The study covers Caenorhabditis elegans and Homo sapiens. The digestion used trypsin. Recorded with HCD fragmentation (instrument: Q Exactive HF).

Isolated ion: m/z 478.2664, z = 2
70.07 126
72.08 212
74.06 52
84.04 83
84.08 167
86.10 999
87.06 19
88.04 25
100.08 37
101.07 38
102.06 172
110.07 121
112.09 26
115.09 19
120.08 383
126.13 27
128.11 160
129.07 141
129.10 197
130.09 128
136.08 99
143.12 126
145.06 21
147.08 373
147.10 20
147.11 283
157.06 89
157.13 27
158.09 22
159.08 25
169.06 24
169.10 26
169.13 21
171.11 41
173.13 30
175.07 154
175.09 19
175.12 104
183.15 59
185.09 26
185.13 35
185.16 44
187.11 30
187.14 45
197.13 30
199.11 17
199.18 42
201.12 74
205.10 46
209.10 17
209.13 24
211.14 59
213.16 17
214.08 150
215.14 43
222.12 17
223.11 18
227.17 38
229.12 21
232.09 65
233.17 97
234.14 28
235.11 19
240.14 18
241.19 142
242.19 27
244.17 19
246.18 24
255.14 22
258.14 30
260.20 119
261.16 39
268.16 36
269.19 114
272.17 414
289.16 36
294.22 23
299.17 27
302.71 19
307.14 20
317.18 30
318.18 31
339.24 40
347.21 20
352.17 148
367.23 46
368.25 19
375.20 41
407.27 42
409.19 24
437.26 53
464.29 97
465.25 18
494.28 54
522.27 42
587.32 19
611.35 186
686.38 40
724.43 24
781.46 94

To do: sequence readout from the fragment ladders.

The neutral mass calculated from the precursor m/z 478.2664 and charge 2+ is 954.518 Da.

y ladder, starting at 19.018 for water plus a proton, read from the C-terminus:
y1 147.11: +128.09 = K
y2 260.20: +113.09 = L/I
y3 407.27: +147.07 = F
y4 464.29: +57.02 = G
y5 611.35: +147.06 = F
y6 724.43: +113.08 = L/I
y7 781.46: +57.03 = G
Subtracting the last y ion from MH+: 174.07 = a mass that would fit S + S

In the b series, reading runs from the N-terminus and begins at a proton (1.007):
b2 175.07: +174.06 = a mass that would fit S + S
b3 232.09: +57.02 = G

So far the sequence reads [174.06 Da]GLFGFLK, with masses in place of the unread parts. L stands for leucine or isoleucine, which have the same mass.

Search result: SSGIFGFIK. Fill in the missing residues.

- SS: calculated 174.064, observed 174.06
Whole peptide: calculated 954.517 Da, measured 954.518.

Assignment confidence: 0.99
Annotation: 84.08 -> imm K-NH3, 86.10 -> imm L/I, 120.08 -> imm F, 129.10 -> y1-H2O, 130.09 -> y1-NH3, 143.12 -> int(GI-CO), 145.06 -> int(SG), 147.08 -> a2, 147.11 -> y1, 157.06 -> b2-H2O, 171.11 -> int(GI), 175.07 -> b2, 205.10 -> int(FG), 214.08 -> b3-H2O, 232.09 -> b3, 233.17 -> int(IF-CO), 240.14 -> int(SGI-H2O), 258.14 -> int(SGI), 260.20 -> y2, 261.16 -> int(IF), 318.18 -> int(GIF), 352.17 -> int(FGF), 375.20 -> int(GIFG), 407.27 -> y3, 464.29 -> y4, 611.35 -> y5, 724.43 -> y6, 781.46 -> y7